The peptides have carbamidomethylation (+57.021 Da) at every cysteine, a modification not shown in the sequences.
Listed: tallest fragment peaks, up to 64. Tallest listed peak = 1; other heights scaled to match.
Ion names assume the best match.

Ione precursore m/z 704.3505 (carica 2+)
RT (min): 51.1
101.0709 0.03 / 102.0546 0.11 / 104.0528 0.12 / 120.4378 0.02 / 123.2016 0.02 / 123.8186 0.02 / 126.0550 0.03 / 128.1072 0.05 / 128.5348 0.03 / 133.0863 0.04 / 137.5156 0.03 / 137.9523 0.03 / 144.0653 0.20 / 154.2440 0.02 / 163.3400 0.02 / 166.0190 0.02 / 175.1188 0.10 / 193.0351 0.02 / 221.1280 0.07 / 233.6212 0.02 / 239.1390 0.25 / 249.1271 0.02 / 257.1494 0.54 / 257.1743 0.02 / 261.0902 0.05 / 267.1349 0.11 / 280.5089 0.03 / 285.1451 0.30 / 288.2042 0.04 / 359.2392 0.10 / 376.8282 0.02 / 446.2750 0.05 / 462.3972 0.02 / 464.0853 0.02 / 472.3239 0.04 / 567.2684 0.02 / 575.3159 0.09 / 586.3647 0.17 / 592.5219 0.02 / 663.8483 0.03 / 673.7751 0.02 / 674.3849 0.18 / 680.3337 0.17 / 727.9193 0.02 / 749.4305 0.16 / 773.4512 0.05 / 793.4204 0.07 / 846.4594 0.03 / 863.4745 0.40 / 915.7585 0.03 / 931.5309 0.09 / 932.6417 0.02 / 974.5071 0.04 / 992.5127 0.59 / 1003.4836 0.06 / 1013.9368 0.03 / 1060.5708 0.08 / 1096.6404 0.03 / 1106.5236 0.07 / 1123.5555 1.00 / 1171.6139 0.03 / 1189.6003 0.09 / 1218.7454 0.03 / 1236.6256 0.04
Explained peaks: 175.1188: y1 | 288.2042: y2 | 359.2392: y3 | 472.3239: y4 | 586.3647: y5 | 749.4305: y6 | 863.4745: y7 | 992.5127: y8 | 1123.5555: y9 | 1236.6256: y10 | 285.1451: b2 | 974.5071: y8-H2O | 1106.5236: y9-NH3 | 267.1349: b2-H2O | 144.0653: a1 | 257.1494: a2 | 261.0902: int ME | 102.0546: Imm-E | 104.0528: Imm-M
Candidate: [Acetyl]-EIMENYNIALR
Est. probability: 0.99
PTMs: acetylation on the N-terminus; Molecular formula: C61H98N16O20S; Calculated mass: 1406.6864 Da; Error: +0.0 ppm; Matched intensity: 66%; Bonds covered: 10 of 10; Measured neutral mass: 1406.686 Da

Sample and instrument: Material from Homo sapiens was analysed. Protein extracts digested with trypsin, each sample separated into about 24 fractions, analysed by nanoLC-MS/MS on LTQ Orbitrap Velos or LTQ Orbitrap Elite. The proteins underwent trypsin digestion. The peptide ions were fragmented by HCD.